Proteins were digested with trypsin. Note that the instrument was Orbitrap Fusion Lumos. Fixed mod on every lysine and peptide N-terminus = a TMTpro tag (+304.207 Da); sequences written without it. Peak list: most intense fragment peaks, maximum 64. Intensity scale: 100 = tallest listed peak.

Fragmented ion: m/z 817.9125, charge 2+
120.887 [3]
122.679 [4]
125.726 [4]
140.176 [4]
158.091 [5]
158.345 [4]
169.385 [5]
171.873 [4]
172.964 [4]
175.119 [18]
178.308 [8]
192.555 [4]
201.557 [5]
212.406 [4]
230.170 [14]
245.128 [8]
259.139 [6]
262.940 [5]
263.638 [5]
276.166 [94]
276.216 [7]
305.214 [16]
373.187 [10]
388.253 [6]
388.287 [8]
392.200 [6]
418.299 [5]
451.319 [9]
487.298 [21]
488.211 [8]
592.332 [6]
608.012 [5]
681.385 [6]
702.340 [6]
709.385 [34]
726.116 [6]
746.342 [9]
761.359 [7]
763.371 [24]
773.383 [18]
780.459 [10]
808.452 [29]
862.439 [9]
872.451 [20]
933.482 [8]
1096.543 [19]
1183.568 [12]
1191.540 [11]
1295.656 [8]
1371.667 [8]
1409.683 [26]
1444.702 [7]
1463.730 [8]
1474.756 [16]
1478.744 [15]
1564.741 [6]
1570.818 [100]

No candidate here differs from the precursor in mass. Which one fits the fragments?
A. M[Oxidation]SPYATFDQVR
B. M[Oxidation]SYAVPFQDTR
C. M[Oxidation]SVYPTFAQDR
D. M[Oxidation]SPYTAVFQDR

B fits best.

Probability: 0.99
Peak identities: y1-NH3 (158.091), y1 (175.119), y2-NH3 (259.139), y2 (276.166), whole tag (305.214), y3-H2O (373.187), internal-PFQD (488.211), b3 (702.340), b4-CH4SO (709.385), y6-NH3 (746.342), y6 (763.371), b4 (773.383), b5-CH4SO (808.452), y7 (862.439), b5 (872.451), y8 (933.482), y9 (1096.543), y10 (1183.568), b9-CH4SO (1295.656)